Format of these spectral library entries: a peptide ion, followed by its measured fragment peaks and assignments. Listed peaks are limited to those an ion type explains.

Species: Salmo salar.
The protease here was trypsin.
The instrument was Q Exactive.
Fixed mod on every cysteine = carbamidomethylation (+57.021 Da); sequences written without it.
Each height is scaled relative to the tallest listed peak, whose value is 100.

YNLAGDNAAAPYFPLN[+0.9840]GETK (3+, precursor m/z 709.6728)
200.139 11 NL-CO internal
228.134 6 NL internal
233.128 50 PY-CO internal
248.160 22 y2
261.123 44 PY internal
278.113 26 b2
287.098 4 GDN internal
302.098 4 N[+0.9840]GE internal
326.170 5 PLN[+0.9840] internal
358.133 6 AGDN internal
380.197 16 y7++
391.196 10 b3
403.145 6 N[+0.9840]GET internal
408.191 14 PYF internal
434.224 31 y4
462.238 6 b4
512.233 9 PLN[+0.9840]GE internal
531.240 7 y5-H2O
549.250 58 y5
583.788 4 y10++
613.280 5 PLN[+0.9840]GET internal
634.278 5 b6
644.321 3 y6-H2O
662.336 17 y6
731.301 9 b7-NH3
741.376 15 y7-H2O
748.327 12 b7
759.387 100 y7
802.337 13 b8-NH3
819.358 16 b8
873.367 7 b9-NH3
906.453 36 y8
944.408 9 b10-NH3
961.439 8 b10
1069.514 12 y9
1148.560 4 y10-H2O
1166.574 21 y10
1237.612 2 y11
Conf.: 0.99